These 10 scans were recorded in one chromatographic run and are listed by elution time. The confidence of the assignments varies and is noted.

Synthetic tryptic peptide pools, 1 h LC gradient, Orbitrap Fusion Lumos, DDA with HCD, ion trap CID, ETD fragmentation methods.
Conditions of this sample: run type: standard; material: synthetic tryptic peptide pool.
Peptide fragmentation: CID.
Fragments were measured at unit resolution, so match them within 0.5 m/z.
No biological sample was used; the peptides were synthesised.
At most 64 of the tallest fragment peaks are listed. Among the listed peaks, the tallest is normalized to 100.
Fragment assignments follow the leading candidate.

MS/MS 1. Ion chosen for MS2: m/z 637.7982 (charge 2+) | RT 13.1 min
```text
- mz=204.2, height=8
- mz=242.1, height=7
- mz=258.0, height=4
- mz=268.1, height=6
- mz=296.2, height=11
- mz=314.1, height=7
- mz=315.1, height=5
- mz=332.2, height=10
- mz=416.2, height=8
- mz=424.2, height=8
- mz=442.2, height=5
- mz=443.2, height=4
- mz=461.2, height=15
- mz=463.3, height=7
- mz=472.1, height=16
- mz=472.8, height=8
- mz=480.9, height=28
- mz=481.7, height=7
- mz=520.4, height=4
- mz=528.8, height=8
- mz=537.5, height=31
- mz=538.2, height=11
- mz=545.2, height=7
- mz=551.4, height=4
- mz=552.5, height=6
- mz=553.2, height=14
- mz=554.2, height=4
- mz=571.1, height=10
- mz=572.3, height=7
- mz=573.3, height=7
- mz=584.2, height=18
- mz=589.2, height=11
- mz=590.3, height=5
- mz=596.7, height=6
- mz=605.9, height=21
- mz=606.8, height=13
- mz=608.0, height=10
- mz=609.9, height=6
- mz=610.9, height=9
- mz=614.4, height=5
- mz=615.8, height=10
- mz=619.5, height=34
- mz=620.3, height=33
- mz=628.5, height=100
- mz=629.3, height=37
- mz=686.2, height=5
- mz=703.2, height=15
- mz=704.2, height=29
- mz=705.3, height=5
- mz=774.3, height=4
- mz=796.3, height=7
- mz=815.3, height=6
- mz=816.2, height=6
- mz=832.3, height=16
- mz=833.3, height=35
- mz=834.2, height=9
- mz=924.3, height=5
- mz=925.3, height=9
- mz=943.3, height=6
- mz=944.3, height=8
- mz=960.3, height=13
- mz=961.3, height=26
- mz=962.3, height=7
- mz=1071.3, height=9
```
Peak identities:
y2 204.2
y3 332.2
y4 461.2
y5 589.2
y6 704.2
y7 833.3
y8 961.3
y9^2 537.5
y10^2 573.3
b4 442.2
b5 571.1
b9 1071.3
y7-H2O 815.3
y8-NH3 944.3
y9-H2O^2 528.8
b3-H2O 296.2
b4-H2O 424.2
b5-H2O 553.2
b7-H2O 796.3
b8-H2O 925.3
parent-H2O^2 628.5
y5 M+1 590.3
y6 M+1 705.3
y7 M+1 834.2
y8 M+1 962.3
Top candidate: EAIQEN[Deamidated]QEQGK, probability 95%
Mass error: +2.5 ppm; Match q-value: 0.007; Order taken from the database: G10-K11

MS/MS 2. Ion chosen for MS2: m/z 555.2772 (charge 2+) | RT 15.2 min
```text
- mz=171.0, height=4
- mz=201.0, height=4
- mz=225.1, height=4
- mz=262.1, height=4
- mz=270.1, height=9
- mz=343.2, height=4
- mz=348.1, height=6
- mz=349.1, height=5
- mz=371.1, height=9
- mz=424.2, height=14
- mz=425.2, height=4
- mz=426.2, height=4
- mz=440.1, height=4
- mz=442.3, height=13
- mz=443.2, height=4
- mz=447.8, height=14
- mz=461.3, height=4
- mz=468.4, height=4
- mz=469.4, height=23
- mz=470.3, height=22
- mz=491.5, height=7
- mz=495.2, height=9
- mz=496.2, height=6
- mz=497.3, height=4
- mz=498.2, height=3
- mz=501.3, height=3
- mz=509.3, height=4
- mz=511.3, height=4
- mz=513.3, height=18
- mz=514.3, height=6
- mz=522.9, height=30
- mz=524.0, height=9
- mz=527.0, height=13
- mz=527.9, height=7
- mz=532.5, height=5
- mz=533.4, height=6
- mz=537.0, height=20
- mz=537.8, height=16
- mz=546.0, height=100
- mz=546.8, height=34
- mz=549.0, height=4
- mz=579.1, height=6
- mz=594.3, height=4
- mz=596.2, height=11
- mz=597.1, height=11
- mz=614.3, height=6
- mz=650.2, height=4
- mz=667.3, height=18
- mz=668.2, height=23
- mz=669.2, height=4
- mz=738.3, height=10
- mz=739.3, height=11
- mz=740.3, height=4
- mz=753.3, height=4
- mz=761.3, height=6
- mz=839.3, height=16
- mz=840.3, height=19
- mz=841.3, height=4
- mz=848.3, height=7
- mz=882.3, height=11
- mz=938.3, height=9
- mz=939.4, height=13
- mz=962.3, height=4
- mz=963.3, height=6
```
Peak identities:
y2 262.1
y3 349.1
y4 496.2
y5 597.1
y6 668.2
y7 739.3
y8 840.3
y9 939.4
b2 171.0
b3 270.1
b4 371.1
b5 442.3
b6 513.3
b7 614.3
b8 761.3
b9 848.3
b10 963.3
y5-H2O 579.1
y6-H2O 650.2
b5-H2O 424.2
b6-H2O 495.2
b7-H2O 596.2
a4 343.2
parent-H2O^2 546.0
b5-H2O M+1 425.2
b5 M+1 443.2
b6 M+1 514.3
y6 M+1 669.2
y7 M+1 740.3
y8 M+1 841.3
Top candidate: AVVTAATM[Oxidation]SN[Deamidated]K, probability 99%
Mass error: -3.2 ppm; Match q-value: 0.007; Order taken from the database: A1-V2

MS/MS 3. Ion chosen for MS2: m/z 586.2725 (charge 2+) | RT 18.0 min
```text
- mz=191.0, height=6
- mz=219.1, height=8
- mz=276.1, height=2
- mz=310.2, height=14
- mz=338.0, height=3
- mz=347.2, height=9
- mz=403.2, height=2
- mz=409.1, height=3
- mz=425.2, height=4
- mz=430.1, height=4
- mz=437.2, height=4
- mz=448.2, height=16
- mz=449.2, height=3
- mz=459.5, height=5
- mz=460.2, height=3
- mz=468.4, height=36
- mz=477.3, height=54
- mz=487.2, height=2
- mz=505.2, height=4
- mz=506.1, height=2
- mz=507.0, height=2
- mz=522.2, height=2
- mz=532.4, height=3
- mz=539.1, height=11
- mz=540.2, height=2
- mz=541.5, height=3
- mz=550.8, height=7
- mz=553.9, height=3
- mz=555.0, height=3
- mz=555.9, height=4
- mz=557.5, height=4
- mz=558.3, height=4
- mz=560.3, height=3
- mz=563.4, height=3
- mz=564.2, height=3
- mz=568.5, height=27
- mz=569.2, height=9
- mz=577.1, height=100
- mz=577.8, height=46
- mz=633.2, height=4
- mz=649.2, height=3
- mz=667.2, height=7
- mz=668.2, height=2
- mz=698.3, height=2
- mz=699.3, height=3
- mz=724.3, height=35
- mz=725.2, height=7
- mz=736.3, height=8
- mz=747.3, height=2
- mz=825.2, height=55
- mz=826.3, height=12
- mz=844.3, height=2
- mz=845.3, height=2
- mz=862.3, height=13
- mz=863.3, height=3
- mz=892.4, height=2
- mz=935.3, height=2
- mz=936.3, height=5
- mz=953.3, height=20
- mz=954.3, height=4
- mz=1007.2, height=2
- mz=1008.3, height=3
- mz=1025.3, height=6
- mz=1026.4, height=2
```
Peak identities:
y2 310.2
y3 425.2
y4 539.1
y5 667.2
y6 724.3
y7 825.2
y8 953.3
y8^2 477.3
y9^2 550.8
b2 219.1
b3 347.2
b4 448.2
b5 505.2
b6 633.2
b7 747.3
b8 862.3
b9 1025.3
y4-NH3 522.2
y5-H2O 649.2
y8-H2O 935.3
y8-NH3 936.3
y8-H2O^2 468.4
b4-H2O 430.1
b5-H2O 487.2
b8-H2O 844.3
b9-NH3 1008.3
a2 191.0
parent-H2O^2 577.1
b4 M+1 449.2
y4 M+1 540.2
y5 M+1 668.2
y6 M+1 725.2
y7 M+1 826.3
b8 M+1 863.3
y8 M+1 954.3
b9 M+1 1026.4
Top candidate: AFQTGQNDYK, probability 99%
Mass error: -0.1 ppm; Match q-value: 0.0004; Order taken from the database: none

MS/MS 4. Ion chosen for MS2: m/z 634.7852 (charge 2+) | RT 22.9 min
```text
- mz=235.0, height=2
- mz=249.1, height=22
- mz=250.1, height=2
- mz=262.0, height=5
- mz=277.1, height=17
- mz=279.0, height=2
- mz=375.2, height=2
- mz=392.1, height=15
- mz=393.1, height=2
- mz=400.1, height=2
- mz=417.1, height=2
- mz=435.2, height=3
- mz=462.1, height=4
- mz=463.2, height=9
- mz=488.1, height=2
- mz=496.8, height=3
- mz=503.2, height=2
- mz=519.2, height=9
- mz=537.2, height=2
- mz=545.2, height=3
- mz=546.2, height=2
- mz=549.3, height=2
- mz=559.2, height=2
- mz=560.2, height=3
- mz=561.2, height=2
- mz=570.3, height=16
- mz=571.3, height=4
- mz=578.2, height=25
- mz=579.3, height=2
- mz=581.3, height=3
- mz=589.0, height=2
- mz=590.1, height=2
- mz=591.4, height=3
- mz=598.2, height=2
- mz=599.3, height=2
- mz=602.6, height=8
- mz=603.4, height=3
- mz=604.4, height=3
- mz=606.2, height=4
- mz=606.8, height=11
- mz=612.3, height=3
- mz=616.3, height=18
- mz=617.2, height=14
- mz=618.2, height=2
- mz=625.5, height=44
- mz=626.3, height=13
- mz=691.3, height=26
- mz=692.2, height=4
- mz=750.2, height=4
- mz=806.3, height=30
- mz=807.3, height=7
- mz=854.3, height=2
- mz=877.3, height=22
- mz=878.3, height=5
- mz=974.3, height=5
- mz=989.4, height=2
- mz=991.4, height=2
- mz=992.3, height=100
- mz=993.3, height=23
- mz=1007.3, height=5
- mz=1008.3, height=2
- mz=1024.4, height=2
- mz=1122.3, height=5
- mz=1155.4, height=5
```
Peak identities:
y2 262.0
y3 375.2
y4 462.1
y5 519.2
y7 691.3
y8 806.3
y9 877.3
y10 992.3
y10^2 496.8
y11 1155.4
b2 277.1
b3 392.1
b4 463.2
b5 578.2
b7 750.2
b8 807.3
b10 1007.3
b11 1122.3
y6-H2O 616.3
y10-H2O 974.3
b5-H2O 560.2
b10-H2O 989.4
a2 249.1
a4 435.2
parent-H2O^2 625.5
b3 M+1 393.1
b5 M+1 579.3
y7 M+1 692.2
y9 M+1 878.3
y10 M+1 993.3
b10 M+1 1008.3
Top candidate: LYDADGN[Deamidated]GSIDK, probability 95%
Mass error: -0.8 ppm; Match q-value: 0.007; Order taken from the database: G6-N7

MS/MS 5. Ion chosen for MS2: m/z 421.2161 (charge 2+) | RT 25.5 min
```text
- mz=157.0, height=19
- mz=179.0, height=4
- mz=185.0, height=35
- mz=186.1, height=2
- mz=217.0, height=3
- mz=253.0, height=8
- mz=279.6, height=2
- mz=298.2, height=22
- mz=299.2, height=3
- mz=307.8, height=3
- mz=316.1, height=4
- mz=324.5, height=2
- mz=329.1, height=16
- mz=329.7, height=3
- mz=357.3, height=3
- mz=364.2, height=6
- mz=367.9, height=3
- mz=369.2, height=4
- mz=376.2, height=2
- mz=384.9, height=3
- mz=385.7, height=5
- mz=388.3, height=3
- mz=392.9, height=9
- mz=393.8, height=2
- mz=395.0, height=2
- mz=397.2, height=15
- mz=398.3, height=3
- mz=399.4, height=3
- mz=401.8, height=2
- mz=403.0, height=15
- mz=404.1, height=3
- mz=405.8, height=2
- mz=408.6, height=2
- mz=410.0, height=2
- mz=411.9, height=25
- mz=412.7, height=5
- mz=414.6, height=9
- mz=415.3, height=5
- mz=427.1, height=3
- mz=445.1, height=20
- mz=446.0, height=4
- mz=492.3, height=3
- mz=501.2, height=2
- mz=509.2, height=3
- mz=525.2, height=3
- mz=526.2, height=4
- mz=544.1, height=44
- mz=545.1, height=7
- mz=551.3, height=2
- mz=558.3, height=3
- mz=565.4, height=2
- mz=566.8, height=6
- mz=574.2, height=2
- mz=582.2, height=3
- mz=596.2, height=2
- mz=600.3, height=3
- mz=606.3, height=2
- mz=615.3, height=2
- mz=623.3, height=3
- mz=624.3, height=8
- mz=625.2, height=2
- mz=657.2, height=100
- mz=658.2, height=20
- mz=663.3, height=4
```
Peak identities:
y1 179.0
y2 316.1
y3 445.1
y4 544.1
y5 657.2
y5^2 329.1
b2 185.0
b3 298.2
b4 397.2
b6 663.3
a2 157.0
parent-H2O^2 411.9
b4 M+1 398.3
y3 M+1 446.0
y4 M+1 545.1
y5 M+1 658.2
Top candidate: ALLVEHC[Carbamidomethyl], probability 99%
Mass error: +1.5 ppm; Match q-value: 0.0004; Order taken from the database: A1-L2

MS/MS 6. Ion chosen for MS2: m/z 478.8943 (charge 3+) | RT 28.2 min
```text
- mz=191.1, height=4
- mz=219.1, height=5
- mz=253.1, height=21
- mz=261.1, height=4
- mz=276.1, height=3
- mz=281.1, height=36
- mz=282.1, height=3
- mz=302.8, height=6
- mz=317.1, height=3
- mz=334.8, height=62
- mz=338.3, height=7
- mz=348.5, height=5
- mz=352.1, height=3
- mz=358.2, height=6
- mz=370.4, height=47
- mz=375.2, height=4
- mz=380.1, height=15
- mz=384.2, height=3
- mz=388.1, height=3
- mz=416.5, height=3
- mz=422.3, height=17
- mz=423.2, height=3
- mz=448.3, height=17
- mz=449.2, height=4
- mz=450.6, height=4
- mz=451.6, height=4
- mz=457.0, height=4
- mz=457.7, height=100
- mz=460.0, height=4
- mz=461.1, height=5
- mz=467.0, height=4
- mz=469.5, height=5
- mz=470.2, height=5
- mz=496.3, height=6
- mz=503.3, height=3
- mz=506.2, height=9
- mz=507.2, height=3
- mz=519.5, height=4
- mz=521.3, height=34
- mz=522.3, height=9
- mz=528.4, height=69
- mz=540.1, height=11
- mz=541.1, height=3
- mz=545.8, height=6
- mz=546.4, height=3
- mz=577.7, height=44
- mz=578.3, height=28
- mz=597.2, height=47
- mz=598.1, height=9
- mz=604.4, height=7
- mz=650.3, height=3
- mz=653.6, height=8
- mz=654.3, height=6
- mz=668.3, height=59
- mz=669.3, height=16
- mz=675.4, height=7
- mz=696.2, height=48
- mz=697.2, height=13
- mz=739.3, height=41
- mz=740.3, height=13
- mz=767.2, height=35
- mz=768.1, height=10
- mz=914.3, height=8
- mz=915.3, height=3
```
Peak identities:
y3 422.3
y4 521.3
y4^2 261.1
y5 668.3
y5^2 334.8
y6 739.3
y6^2 370.4
y8^2 448.3
y9^2 528.4
y10^2 577.7
b2 281.1
b3 380.1
b4 540.1
b5 597.2
b6 696.2
b7 767.2
b7^2 384.2
b8 914.3
b8^2 457.7
y4-H2O 503.3
y5-H2O 650.3
a2 253.1
a3 352.1
y3 M+1 423.2
y4 M+1 522.3
b4 M+1 541.1
b5 M+1 598.1
y5 M+1 669.3
b6 M+1 697.2
y6 M+1 740.3
b7 M+1 768.1
b8 M+1 915.3
Top candidate: C[Pyro-carbamidomethyl]HVC[Carbamidomethyl]GVAFVM[Oxidation]KK, probability 75%

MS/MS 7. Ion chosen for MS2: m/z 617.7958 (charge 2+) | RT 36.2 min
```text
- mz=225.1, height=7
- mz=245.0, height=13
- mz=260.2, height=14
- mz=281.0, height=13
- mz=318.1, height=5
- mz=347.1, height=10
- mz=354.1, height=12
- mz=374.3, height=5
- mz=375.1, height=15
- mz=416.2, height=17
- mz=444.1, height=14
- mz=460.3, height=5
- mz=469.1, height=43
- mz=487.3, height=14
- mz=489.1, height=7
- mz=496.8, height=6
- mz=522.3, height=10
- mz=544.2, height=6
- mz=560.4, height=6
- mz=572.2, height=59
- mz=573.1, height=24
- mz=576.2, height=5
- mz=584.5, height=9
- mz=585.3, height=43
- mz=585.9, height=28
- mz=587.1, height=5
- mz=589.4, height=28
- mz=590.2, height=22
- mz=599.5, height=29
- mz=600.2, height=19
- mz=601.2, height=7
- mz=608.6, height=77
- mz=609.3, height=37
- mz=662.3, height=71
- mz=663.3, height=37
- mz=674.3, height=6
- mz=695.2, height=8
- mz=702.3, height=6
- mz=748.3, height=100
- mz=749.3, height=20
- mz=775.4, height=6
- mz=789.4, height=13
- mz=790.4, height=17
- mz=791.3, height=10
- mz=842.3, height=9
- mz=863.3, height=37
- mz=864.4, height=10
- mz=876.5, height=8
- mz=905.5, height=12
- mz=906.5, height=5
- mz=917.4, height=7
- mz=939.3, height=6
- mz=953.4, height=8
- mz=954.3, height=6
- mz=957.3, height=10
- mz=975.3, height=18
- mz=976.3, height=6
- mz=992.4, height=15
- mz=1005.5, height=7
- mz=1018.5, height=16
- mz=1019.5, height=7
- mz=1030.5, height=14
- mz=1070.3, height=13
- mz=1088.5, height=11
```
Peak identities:
y2 260.2
y3 375.1
y4 522.3
y6 748.3
y7 863.3
y8 992.4
y8^2 496.8
b8 975.3
y9-H2O^2 544.2
b2-H2O 225.1
b3-H2O 354.1
b4-H2O 469.1
b6-H2O 695.2
b7-H2O 842.3
b8-H2O 957.3
b9-H2O 1070.3
b9 or y9-NH3 1088.5
parent-H2O^2 608.6
y6 M+1 749.3
y7 M+1 864.4
b8 M+1 976.3
Top candidate: ELEDPEFDIK, probability 99%
Mass error: +0.4 ppm; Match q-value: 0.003; Order taken from the database: E1-L2, P5-E6, I9-K10

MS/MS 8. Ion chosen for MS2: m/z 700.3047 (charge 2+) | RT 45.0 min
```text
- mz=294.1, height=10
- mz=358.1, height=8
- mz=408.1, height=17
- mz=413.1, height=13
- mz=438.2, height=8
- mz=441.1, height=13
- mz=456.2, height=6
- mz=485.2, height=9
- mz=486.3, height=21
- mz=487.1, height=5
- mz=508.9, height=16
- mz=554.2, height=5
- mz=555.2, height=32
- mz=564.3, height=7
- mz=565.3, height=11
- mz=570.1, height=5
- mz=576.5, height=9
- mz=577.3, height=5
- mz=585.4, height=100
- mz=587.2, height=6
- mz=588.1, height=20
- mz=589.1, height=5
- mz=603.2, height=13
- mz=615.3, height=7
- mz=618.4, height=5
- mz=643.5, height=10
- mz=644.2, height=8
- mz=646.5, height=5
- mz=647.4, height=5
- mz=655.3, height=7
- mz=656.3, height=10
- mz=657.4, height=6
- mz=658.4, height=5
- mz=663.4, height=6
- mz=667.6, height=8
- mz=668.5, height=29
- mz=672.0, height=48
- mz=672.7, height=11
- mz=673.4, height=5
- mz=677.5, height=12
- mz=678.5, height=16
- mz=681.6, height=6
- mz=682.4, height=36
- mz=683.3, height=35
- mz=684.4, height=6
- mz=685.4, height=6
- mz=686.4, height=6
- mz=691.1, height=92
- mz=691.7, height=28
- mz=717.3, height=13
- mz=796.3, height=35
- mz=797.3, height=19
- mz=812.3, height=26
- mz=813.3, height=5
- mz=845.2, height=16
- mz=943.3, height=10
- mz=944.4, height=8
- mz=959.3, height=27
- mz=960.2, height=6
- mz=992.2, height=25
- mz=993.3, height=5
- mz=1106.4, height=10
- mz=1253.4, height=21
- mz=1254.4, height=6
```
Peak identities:
y2 294.1
y3 408.1
y4 555.2
y5 683.3
y6 812.3
y7 959.3
y9^2 585.4
b4 441.1
b5 588.1
b6 717.3
b7 845.2
b8 992.2
b9 1106.4
b10 1253.4
b5-H2O 570.1
a4 413.1
parent-H2O^2 691.1
b5 M+1 589.1
y5 M+1 684.4
y6 M+1 813.3
y7 M+1 960.2
b8 M+1 993.3
b10 M+1 1254.4
Top candidate: C[Pyro-carbamidomethyl]SPIM[Oxidation]EQFNFK, probability 75%

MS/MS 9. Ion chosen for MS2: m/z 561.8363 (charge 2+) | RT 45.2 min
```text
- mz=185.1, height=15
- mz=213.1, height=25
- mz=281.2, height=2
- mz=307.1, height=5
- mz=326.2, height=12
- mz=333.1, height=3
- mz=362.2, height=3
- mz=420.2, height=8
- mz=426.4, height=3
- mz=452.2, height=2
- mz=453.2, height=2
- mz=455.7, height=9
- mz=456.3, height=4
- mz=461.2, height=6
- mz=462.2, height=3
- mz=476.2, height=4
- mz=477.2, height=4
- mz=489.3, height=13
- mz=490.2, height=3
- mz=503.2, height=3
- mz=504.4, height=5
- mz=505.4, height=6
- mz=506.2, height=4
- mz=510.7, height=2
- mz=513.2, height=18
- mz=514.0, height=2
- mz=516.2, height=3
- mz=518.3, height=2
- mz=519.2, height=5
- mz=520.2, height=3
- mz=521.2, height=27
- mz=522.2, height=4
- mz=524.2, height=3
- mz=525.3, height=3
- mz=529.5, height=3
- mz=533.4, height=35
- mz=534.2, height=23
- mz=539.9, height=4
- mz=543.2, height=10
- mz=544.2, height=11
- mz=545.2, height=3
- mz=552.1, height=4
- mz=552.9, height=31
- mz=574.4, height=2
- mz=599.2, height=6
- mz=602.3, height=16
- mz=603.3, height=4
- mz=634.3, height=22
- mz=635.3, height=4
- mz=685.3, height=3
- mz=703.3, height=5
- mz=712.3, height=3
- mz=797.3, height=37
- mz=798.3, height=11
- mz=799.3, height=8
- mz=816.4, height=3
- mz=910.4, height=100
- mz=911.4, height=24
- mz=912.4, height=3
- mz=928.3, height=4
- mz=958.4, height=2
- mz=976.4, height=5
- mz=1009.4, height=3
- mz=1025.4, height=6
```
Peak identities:
y2 307.1
y3 420.2
y4 521.2
y5 634.3
y6 797.3
y7 910.4
y7^2 455.7
y8 1009.4
b2 213.1
b3 326.2
b4 489.3
b5 602.3
b6 703.3
b7 816.4
y4-H2O 503.2
b6-H2O 685.3
b8-H2O 958.4
a2 185.1
a4 461.2
a5 574.4
parent-H2O^2 552.9
b4 M+1 490.2
y4 M+1 522.2
b5 M+1 603.3
y5 M+1 635.3
y6 M+1 798.3
y7 M+1 911.4
Top candidate: IVLYLTLC[Carbamidomethyl]K, probability 90%
Mass error: +5.5 ppm; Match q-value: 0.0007; Order taken from the database: C8-K9

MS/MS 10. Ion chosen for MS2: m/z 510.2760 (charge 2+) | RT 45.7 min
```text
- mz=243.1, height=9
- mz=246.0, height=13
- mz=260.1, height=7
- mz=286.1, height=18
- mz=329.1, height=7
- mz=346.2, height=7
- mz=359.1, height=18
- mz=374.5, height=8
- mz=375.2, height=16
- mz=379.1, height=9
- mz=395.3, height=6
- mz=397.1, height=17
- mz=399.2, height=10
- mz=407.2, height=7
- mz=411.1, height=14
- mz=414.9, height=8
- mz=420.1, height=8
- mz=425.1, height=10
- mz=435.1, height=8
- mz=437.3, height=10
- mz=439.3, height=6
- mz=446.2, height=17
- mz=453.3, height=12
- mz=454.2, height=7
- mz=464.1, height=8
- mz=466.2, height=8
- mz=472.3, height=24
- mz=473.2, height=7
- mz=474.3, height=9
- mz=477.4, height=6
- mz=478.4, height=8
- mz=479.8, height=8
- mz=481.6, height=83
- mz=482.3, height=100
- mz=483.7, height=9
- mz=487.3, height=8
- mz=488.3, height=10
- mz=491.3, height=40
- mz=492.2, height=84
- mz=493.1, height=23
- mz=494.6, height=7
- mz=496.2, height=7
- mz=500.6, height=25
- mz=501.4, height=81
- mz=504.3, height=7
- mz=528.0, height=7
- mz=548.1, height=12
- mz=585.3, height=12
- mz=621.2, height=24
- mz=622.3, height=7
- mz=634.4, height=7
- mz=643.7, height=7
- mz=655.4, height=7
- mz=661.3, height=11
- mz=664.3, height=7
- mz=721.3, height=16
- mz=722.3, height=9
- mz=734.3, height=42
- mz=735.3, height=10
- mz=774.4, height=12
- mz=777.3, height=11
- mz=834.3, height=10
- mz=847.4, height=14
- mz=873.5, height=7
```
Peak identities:
y3 379.1
y4 492.2
y5 621.2
y6 734.3
y7 847.4
b3 286.1
b4 399.2
b8 873.5
parent-H2O^2 501.4
y4 M+1 493.1
y5 M+1 622.3
y6 M+1 735.3
Top candidate: DGLLEIMTK, probability 99%
Mass error: +0.6 ppm; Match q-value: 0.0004; Order taken from the database: D1-G2, M7-T8